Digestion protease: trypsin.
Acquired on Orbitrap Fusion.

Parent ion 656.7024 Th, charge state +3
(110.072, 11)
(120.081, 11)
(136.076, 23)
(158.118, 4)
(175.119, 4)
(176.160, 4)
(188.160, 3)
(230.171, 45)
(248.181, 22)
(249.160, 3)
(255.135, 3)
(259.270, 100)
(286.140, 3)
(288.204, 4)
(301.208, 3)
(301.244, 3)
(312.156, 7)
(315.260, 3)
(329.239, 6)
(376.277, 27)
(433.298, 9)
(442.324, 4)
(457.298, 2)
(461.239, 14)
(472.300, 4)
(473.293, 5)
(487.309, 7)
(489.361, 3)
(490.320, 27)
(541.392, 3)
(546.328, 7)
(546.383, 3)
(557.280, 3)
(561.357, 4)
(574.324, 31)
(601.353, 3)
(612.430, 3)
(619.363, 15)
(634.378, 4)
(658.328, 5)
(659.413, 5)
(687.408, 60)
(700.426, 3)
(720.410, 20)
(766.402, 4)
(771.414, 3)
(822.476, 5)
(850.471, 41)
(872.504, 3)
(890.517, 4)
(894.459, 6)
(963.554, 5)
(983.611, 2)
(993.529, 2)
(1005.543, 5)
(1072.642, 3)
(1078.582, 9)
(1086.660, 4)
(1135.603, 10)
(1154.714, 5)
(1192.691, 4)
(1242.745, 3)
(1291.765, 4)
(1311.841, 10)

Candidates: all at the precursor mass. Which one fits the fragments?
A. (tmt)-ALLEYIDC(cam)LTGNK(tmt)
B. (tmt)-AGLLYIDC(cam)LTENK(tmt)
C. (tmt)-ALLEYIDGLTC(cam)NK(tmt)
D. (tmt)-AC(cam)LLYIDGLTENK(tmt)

D, namely (tmt)-AC(cam)LLYIDGLTENK(tmt). b and y ions with a match: 3 for A, 7 for B, 3 for C and 14 for D.

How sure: confident, 99%
Peak identities:
687.408	b4
230.171	cleaved tag
850.471	b5
574.324	b3
490.320	y2
376.277	y1
136.076	immonium Y
720.410	y4
619.363	y3
461.239	b2
1135.603	b8
1078.582	b7
546.328	a3
1005.543	y7
473.293	y2-NH3
659.413	a4
963.554	b6
822.476	a5
890.517	y6
601.353	y3-H2O
301.208	b1
286.140	int IDG
872.504	y6-H2O